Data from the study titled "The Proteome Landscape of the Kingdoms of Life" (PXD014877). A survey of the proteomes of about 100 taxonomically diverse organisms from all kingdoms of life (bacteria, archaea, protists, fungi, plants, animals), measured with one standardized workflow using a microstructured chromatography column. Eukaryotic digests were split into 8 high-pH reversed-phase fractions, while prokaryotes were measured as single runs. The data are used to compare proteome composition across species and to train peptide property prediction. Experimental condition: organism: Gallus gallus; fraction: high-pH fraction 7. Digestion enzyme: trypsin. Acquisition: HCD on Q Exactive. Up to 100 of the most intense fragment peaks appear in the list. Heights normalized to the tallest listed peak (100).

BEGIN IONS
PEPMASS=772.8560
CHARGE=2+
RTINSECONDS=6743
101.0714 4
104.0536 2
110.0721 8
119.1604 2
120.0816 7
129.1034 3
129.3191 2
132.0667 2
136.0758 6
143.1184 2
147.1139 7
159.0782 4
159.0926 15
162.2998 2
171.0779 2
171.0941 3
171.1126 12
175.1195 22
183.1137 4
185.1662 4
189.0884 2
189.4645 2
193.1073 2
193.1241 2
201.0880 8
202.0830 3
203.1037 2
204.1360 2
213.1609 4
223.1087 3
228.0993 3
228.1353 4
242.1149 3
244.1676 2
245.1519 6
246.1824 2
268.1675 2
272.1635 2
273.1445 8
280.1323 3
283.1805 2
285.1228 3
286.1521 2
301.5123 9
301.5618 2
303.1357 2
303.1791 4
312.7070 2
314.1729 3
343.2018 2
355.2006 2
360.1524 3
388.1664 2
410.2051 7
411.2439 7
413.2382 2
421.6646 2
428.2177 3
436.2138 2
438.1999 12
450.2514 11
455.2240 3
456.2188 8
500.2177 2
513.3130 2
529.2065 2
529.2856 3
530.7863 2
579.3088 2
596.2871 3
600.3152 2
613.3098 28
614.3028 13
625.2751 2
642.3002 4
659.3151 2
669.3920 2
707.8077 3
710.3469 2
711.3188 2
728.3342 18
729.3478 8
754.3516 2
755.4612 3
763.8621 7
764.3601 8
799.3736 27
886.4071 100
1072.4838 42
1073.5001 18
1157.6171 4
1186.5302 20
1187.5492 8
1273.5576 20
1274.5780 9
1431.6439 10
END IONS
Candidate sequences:
1) IGTSNWSADYFQR [near certain]
Elemental formula: C69H97N19O22 | Error: -5.2 ppm | Bonds covered: 12 of 12 | Source protein: 5'-3' exonuclease PLD3 (PLD3, A0A8V0Y661) | Residues: 411-423 | Measured neutral mass: 1543.697 Da | Stretches of unproven order: none
Fragment matches: 101.07 (Imm-Q), 120.08 (Imm-F), 136.08 (Imm-Y), 143.12 (a2), 159.08 (internal GT), 159.09 (Imm-W), 171.08 (internal TS-H2O), 171.11 (b2), 175.12 (y1), 189.09 (internal TS), 202.08 (internal SN), 244.17 (a3), 272.16 (b3), 286.15 (y2-NH3), 303.18 (y2), 360.15 (internal GTSN), 450.25 (y3), 455.22 (b5-H2O), 596.29 (y4-NH3), 613.31 (y4), 642.30 (b6-NH3), 659.32 (b6), 707.81 (y12-NH3^2+), 711.32 (y5-NH3), 728.33 (y5), 763.86 (precursor-H2O^2+), 764.36 (precursor-NH3^2+), 799.37 (y6), 886.41 (y7), 1072.48 (y8), 1186.53 (y9), 1273.56 (y10), 1431.64 (y12)